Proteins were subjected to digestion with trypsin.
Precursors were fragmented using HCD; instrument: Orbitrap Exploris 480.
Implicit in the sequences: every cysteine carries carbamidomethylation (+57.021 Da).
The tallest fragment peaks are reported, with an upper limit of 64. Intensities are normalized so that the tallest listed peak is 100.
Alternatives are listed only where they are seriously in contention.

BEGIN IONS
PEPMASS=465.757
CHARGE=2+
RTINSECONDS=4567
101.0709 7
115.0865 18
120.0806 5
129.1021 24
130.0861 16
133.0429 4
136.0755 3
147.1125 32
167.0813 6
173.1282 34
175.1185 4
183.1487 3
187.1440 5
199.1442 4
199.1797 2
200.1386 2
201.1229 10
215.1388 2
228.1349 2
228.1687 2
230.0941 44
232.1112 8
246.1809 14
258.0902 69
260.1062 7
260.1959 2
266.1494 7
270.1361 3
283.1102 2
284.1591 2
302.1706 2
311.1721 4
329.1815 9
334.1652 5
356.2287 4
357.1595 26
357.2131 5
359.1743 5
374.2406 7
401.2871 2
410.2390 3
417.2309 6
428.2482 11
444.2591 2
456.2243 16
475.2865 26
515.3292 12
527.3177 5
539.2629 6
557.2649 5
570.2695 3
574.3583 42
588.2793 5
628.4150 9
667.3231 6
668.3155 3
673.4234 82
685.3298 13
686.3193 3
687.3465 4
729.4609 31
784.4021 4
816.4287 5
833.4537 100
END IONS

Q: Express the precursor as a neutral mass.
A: The calculation (m/z − 1.00728) × 2 returns 929.499 Da.

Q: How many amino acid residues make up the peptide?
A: 8 residues long.

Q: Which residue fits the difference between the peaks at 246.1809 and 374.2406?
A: The gap amounts to 128.0597; the matching residue is glutamine (Q) at residue mass 128.0586.

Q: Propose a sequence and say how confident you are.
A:
  PCVVTQVK	99%

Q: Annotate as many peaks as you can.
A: imm(Q) at 101.07, y1-H2O at 129.10, y1-NH3 at 130.09, imm(C(cam)) at 133.04, y1 at 147.11, VT-CO internal at 173.13, VV internal at 199.14, QV-CO internal at 200.14, VT internal at 201.12, QV internal at 228.13, y2-H2O at 228.17, a2 at 230.09, CV-CO internal at 232.11, y2 at 246.18, b2 at 258.09, CV internal at 260.11, VTQ-H2O internal at 311.17, VTQ internal at 329.18, y3-H2O at 356.23, b3 at 357.16, y3-NH3 at 357.21, CVV internal at 359.17, y3 at 374.24, y7^2 at 417.23, VVTQ internal at 428.25, b4 at 456.22, y4 at 475.29, b5-H2O at 539.26, y5 at 574.36, b6-H2O at 667.32, y6 at 673.42, b6 at 685.33, b7 at 784.40, y7-NH3 at 816.43, y7 at 833.45